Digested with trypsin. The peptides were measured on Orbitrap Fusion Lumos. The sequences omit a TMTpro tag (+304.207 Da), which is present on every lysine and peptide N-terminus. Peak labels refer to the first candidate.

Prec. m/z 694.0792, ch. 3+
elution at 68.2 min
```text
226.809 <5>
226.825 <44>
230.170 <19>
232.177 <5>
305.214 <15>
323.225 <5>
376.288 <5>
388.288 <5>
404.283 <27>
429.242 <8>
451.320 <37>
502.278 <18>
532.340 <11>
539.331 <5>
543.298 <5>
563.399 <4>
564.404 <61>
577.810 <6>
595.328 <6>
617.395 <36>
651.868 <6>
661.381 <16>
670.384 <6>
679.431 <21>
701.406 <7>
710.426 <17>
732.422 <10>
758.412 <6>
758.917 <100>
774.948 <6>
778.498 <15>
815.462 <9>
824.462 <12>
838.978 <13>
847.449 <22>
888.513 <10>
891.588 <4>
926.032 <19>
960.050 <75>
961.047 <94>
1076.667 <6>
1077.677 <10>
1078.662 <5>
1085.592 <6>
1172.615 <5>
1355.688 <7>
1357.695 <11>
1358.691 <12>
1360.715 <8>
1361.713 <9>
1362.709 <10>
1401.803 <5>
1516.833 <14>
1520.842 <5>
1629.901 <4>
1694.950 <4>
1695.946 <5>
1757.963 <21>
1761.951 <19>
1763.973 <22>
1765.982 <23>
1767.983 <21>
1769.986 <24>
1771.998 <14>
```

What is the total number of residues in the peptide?
It has 13 residues.

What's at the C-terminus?
Lysine, K.

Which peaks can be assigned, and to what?
451.320 → y1 +K
564.404 → y2 +L
679.431 → y3 +D
778.498 → y4 +V
891.588 → y5 +L
1077.677 → y7 +VS
617.395 → y8^2+ +R
710.426 → y10^2+ +AD
774.948 → y11^2+ +E
838.978 → y12^2+ +Q
404.283 → b1 +V
532.340 → b2 +Q
661.381 → b3 +E
732.422 → b4 +A
847.449 → b5 +D
502.278 → b6^2+ +R
595.328 → b8^2+ +VS
651.868 → b9^2+ +L
1401.803 → b10 +V
701.406 → b10^2+
1516.833 → b11 +D
758.917 → b11^2+
1629.901 → b12 +L
815.462 → b12^2+
1085.592 → b7-NH3
543.298 → b7-NH3^2+
1172.615 → b8-NH3
376.288 → a1
305.214 → tag ion

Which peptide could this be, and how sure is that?
VQEADRVSLVDLK, probability 99%

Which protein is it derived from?
Aconitate hydratase A (leuC, Q6MJJ3), residues 692 to 704.

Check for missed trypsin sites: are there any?
The missed-cleavage count is 1, with no cut after R6.